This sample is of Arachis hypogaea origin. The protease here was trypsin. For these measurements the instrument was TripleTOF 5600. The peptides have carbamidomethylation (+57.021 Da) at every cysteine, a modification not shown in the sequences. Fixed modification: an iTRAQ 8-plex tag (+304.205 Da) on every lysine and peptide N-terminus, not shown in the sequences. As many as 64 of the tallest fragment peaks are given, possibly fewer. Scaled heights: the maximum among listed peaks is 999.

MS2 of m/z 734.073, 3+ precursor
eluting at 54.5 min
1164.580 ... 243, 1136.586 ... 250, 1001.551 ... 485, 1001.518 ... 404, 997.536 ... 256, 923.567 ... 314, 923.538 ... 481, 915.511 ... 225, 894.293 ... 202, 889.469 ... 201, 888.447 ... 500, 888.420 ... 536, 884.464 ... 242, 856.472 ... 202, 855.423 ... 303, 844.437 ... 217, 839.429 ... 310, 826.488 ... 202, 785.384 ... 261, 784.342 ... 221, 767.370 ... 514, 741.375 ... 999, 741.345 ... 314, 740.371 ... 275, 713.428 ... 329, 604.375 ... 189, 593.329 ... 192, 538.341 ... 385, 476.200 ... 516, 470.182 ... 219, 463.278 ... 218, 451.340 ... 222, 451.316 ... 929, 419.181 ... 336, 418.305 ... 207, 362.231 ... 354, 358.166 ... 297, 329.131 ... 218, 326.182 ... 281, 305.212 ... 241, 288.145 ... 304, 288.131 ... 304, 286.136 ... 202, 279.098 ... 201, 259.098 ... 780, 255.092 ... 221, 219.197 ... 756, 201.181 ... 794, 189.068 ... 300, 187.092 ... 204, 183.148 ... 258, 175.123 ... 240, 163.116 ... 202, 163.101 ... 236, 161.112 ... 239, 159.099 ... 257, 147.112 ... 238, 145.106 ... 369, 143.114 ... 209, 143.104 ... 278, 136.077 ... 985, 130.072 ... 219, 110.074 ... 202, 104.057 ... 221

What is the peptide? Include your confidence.
GTYDFLYLPIDFK, high, 99%

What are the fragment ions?
m/z 451.316: y1
m/z 826.488: y4
m/z 923.538: y5
m/z 362.231: b1
m/z 463.278: b2
m/z 741.375: b4
m/z 888.447: b5
m/z 1001.518: b6
m/z 1164.580: b7
m/z 1136.586: a7
m/z 136.077: Y immonium
m/z 305.212: intact tag

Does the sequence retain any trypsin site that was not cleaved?
No site was missed.

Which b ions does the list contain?
b1, b2, b4, b5, b6 and b7.